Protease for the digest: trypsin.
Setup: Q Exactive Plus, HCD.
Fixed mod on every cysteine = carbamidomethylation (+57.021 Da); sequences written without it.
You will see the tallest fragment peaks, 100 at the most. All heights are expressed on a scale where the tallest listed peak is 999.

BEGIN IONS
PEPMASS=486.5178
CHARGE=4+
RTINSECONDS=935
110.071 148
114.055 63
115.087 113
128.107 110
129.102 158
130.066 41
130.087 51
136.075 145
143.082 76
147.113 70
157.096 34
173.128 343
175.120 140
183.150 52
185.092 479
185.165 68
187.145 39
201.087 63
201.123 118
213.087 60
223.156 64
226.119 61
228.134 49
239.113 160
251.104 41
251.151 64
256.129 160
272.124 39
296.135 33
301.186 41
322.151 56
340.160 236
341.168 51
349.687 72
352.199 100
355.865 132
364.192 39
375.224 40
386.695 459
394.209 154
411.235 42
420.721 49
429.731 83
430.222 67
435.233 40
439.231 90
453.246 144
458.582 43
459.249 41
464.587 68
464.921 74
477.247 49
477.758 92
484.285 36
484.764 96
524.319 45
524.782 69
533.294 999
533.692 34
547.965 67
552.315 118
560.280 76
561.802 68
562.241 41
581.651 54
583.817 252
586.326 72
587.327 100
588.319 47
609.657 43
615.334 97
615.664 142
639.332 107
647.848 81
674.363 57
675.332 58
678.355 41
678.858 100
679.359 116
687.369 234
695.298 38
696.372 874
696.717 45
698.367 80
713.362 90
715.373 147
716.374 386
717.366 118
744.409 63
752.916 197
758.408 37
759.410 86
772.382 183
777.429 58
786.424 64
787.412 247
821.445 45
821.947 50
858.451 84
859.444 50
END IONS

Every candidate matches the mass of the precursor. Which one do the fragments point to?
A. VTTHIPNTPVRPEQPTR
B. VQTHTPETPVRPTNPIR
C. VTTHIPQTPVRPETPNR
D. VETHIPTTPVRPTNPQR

Choose C, VTTHIPQTPVRPETPNR.

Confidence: high, 99%
Labelled peaks: immonium H = 110.071, a2 = 173.128, y1 = 175.120, b2 = 201.123, int HI-28 = 223.156, int PQ = 226.119, int TH = 239.113, int HI = 251.151, int TTH-18 = 322.151, int TTH = 340.160, int THI = 352.199, y9^3+ = 355.865, a4 = 411.235, y7^2+ = 435.233, b4 = 439.231, int TTHI = 453.246, y12^3+ = 464.587, y12^3+ isotope = 464.921, y8^2+ = 484.764, a5 = 524.319, y9-17^2+ = 524.782, y9^2+ = 533.294, y14^3+ = 547.965, b5 = 552.315, y15^3+ = 581.651, y10^2+ = 583.817, y16^3+ = 615.334, y16^3+ isotope = 615.664, y11-17^2+ = 639.332, y11^2+ = 647.848, y12-18^2+ = 687.369, y12^2+ = 696.372, y6 = 713.362, y13-17^2+ = 744.409, y13^2+ = 752.916, b7-18 = 759.410, b7 = 777.429, y14^2+ = 821.445, y14^2+ isotope = 821.947